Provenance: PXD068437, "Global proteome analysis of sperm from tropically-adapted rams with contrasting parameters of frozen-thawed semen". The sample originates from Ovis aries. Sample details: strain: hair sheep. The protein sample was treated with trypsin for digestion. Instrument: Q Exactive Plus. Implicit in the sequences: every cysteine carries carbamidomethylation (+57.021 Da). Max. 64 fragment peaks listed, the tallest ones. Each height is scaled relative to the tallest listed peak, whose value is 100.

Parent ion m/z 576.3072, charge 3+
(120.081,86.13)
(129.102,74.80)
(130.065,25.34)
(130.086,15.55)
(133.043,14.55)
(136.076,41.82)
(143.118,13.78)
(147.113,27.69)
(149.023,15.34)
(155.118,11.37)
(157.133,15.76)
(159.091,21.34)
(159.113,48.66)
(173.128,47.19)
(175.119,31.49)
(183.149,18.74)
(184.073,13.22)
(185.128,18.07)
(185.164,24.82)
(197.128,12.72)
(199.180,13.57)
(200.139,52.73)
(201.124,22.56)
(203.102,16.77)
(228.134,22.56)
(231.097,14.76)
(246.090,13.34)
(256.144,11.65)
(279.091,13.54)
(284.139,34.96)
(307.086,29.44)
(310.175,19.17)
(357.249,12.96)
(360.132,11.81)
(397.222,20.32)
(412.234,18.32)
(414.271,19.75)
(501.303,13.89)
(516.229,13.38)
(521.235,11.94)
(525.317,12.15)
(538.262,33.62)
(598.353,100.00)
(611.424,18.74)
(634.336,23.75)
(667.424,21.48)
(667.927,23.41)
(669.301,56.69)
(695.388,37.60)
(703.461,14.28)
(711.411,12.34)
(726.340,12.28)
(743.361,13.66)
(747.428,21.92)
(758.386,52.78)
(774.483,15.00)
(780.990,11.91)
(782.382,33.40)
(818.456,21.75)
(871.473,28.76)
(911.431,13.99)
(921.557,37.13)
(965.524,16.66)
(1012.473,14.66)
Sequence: TVEDALNILCPSGPIK
Certainty: firm, 99%
Modifications: only the fixed ones; Calculated monoisotopic mass: 1725.8971 Da; Mass error: +1.5 ppm; Bonds covered: 10 of 15; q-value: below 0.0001; Precursor neutral mass: 1725.900 Da
Identified fragments: 129.102 -> y1-H2O | 130.086 -> y1-NH3 | 133.043 -> imm. C(cam) | 147.113 -> y1 | 173.128 -> a2 | 201.124 -> b2 | 357.249 -> y3 | 414.271 -> y4 | 501.303 -> y5 | 516.229 -> b5 | 598.353 -> y6 | 743.361 -> b7 | 758.386 -> y7 | 871.473 -> y8